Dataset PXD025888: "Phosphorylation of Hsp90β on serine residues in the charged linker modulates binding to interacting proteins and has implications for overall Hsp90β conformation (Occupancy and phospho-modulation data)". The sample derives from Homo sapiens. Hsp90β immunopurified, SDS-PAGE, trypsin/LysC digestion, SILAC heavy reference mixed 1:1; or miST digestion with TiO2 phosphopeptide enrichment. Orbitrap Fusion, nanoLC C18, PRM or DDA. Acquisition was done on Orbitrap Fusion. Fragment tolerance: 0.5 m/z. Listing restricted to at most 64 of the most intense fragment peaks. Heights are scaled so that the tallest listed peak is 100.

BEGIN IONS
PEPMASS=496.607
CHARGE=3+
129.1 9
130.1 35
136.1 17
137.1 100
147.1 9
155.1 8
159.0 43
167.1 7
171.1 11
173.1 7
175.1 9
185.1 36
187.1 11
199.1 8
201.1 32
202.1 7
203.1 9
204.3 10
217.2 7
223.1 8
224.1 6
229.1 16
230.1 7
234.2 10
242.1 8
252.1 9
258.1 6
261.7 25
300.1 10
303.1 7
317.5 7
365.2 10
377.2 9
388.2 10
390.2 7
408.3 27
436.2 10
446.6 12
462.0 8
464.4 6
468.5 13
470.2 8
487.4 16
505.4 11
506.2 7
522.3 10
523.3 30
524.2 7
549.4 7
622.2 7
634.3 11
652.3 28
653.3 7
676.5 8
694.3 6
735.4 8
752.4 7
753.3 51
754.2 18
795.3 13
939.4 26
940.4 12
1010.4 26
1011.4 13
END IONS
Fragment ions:
185.1	y1+ +R[+10.0083]
408.3	y3+ +SK[+8.0142]
523.3	y4+ +D
652.3	y5+ +E
753.3	y6+ +T
377.2	y6++
939.4	y7+ +W
470.2	y7++
1010.4	y8+ +A
365.2	b3+ +IK[+8.0142]D
549.4	b5+ +IA
735.4	b6+ +W
167.1	y1-H2O+
303.1	y2-H2O+
390.2	y3-H2O+
634.3	y5-H2O+
159.0	imm(W)
524.2	y4+ isotope
653.3	y5+ isotope
754.2	y6+ isotope
940.4	y7+ isotope
1011.4	y8+ isotope
Shortlist:
1) IK[+8.0142]DIAWTEDSK[+8.0142]R[+10.0083] 0.98
Mods: a heavy SILAC label on K2, a heavy SILAC label on K11 and a heavy SILAC label on R12 | Matched intensity: 42% | Protein match: WD repeat-containing protein 1 (WDR1, O75083) | Location: 105-116 | Taxon: Homo sapiens | Precursor neutral mass: 1486.799 Da | Stretches of unproven order: I1-D3, S10-K11